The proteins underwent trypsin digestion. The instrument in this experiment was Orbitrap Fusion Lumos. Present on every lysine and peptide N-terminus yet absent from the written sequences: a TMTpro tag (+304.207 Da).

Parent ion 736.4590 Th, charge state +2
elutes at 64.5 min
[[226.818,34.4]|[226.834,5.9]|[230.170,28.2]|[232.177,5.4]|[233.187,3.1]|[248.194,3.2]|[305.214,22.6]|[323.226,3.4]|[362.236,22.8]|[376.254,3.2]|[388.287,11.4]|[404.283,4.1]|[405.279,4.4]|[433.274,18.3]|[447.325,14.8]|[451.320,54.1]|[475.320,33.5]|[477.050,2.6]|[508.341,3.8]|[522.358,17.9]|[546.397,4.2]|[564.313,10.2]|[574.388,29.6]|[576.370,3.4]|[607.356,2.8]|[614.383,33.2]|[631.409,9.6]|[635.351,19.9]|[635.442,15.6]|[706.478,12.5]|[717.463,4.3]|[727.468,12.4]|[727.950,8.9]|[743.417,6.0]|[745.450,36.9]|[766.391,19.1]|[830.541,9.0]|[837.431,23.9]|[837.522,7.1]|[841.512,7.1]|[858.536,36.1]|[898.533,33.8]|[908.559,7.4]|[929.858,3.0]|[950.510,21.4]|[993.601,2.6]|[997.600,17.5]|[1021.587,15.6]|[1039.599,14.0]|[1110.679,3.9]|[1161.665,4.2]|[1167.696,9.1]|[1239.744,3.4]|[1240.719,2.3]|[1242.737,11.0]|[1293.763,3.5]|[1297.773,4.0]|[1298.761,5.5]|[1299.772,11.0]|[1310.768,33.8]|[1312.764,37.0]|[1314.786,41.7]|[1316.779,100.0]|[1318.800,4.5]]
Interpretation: GIVGNIYK
Assignment confidence: very strong
Not ruled out: none
Mods: only the fixed ones
Molecular formula: C56[13C]14H116N12[15N]4O17
Error: -1.4 ppm
Matched intensity: 39%
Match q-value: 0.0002
Order not shown by the fragments: none
Marked peaks: {"cleaved tag": 305.21, "b1": 362.24, "a2": 447.33, "y1": 451.32, "b2": 475.32, "a3": 546.40, "b3": 574.39, "y2": 614.38, "b4": 631.41, "y3": 727.47, "precursor-17^2+": 727.95, "b5": 745.45, "a6": 830.54, "y4": 841.51, "b6": 858.54, "y5": 898.53, "y6": 997.60, "y7": 1110.68}
Apparently also in the isolation window: QMAMALAK, charge 2, m/z 736.43; its peaks: y2 522.36, b2 564.31, b3 635.35, y3 635.44, y4 706.48, b4 766.39, b5 837.43, y5 837.52, y6 908.56, b6 950.51, y7 1039.60